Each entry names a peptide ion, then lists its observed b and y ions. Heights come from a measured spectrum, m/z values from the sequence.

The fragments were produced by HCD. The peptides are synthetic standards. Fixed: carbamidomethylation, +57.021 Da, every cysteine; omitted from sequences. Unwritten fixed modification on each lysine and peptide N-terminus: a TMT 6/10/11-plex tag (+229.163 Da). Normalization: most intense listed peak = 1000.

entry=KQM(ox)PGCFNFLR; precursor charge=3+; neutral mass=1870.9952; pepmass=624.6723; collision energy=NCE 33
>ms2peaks
{175.119, 1000} (y1)
{288.203, 118} (y2)
{294.218, 353} (b1^2+)
{358.247, 706} (b2^2+)
{431.765, 471} (b3^2+)
{435.271, 59} (y3)
{505.747, 118} (y8^2+)
{508.802, 118} (b5^2+)
{587.428, 59} (b1)
{588.817, 235} (b6^2+)
{662.351, 118} (b7^2+)
{696.383, 118} (y5)
{715.487, 59} (b2)
{719.373, 353} (b8^2+)
{792.907, 118} (b9^2+)
{849.449, 118} (b10^2+)
{856.413, 118} (y6)
{913.435, 118} (y7)
{1010.488, 647} (y8)

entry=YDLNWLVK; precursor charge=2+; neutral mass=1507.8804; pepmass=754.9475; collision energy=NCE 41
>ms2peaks
{376.276, 610} (y1)
{393.234, 200} (b1)
{475.344, 370} (y2)
{508.260, 1000} (b2)
{588.428, 230} (y3)
{621.345, 220} (b3)
{735.387, 580} (b4)
{774.508, 110} (y4)
{888.550, 60} (y5)
{921.467, 250} (b5)
{1001.635, 50} (y6)
{1034.551, 140} (b6)
{1116.661, 30} (y7)
{1133.619, 40} (b7)

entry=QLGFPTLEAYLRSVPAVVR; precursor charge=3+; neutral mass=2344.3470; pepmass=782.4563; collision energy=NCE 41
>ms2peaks
{120.081, 250} (imm F)
{175.119, 1000} (y1)
{271.176, 30} (y5^2+)
{274.187, 80} (y2)
{358.229, 830} (b1)
{373.256, 50} (y3)
{442.277, 20} (y8^2+)
{471.313, 270} (b2)
{498.819, 30} (y9^2+)
{528.334, 590} (b3)
{541.346, 420} (y5)
{580.351, 20} (y10^2+)
{615.870, 360} (y11^2+)
{640.414, 90} (y6)
{675.403, 870} (b4)
{680.391, 30} (y12^2+)
{727.446, 350} (y7)
{736.933, 50} (y13^2+)
{772.456, 30} (b5)
{809.961, 70} (b12^2+)
{835.983, 220} (y15^2+)
{853.477, 70} (b13^2+)
{873.503, 210} (b6)
{903.012, 90} (b14^2+)
{909.517, 50} (y16^2+)
{938.028, 180} (y17^2+)
{986.587, 70} (b7)
{987.057, 120} (b16^2+)
{994.570, 130} (y18^2+)
{1036.591, 50} (b17^2+)
{1086.125, 80} (b18^2+)
{1115.630, 60} (b8)
{1186.667, 50} (b9)

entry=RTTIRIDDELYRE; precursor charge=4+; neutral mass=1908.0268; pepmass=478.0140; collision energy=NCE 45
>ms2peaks
{148.060, 198} (y1)
{193.639, 231} (b1^2+)
{244.163, 55} (b2^2+)
{286.522, 297} (b5^3+)
{294.687, 187} (b3^2+)
{304.162, 264} (y2)
{324.217, 55} (b6^3+)
{351.229, 209} (b4^2+)
{362.559, 868} (b7^3+)
{386.271, 44} (b1)
{400.901, 934} (b8^3+)
{429.280, 88} (b5^2+)
{443.916, 352} (b9^3+)
{467.225, 1000} (y3)
{485.822, 44} (b6^2+)
{543.335, 264} (b7^2+)
{580.309, 978} (y4)
{600.849, 571} (b8^2+)
{665.370, 264} (b9^2+)
{701.451, 55} (b4)
{709.352, 286} (y5)
{721.912, 55} (b10^2+)
{762.389, 33} (y12^2+)
{824.378, 176} (y6)
{939.405, 66} (y7)

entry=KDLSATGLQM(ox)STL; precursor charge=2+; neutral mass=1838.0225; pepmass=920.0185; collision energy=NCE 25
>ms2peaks
{233.150, 30} (y2)
{320.182, 10} (y3)
{467.217, 120} (y4)
{537.832, 30} (b6^2+)
{566.342, 60} (b7^2+)
{587.428, 60} (b1)
{595.276, 130} (y5)
{622.884, 110} (b8^2+)
{686.914, 580} (b9^2+)
{702.455, 270} (b2)
{708.360, 10} (y6)
{760.431, 890} (b10^2+)
{765.381, 50} (y7)
{803.947, 740} (b11^2+)
{815.539, 80} (b3)
{854.471, 1000} (b12^2+)
{937.466, 40} (y9)
{973.608, 180} (b5)
{1024.498, 40} (y10)
{1074.656, 170} (b6)
{1131.677, 80} (b7)
{1137.582, 110} (y11)
{1244.761, 340} (b8)
{1252.609, 20} (y12)
{1372.820, 250} (b9)
{1519.855, 30} (b10)

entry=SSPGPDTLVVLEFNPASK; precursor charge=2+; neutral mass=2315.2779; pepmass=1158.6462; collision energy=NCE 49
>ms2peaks
{317.202, 1000} (b1)
{376.276, 270} (y1)
{404.234, 920} (b2)
{463.308, 490} (y2)
{501.287, 40} (b3)
{534.345, 120} (y3)
{558.308, 490} (b4)
{631.398, 650} (y4)
{655.361, 20} (b5)
{745.441, 60} (y5)
{770.388, 970} (b6)
{871.436, 540} (b7)
{892.509, 30} (y6)
{984.520, 440} (b8)
{1021.552, 30} (y7)
{1083.588, 210} (b9)
{1182.657, 80} (b10)

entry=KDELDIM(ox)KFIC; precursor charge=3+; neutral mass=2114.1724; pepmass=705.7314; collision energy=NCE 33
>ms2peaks
{179.048, 180} (y1)
{292.133, 50} (y2)
{294.218, 40} (b1^2+)
{351.731, 490} (b2^2+)
{416.252, 250} (b3^2+)
{439.201, 20} (y3)
{472.794, 130} (b4^2+)
{530.308, 1000} (b5^2+)
{586.850, 180} (b6^2+)
{660.368, 60} (b7^2+)
{702.455, 40} (b2)
{796.459, 90} (y4)
{831.498, 20} (b3)
{838.997, 40} (b8^2+)
{912.531, 50} (b9^2+)
{943.494, 60} (y5)
{1056.578, 50} (y6)
{1059.609, 50} (b5)
{1172.693, 20} (b6)
{1413.732, 20} (y9)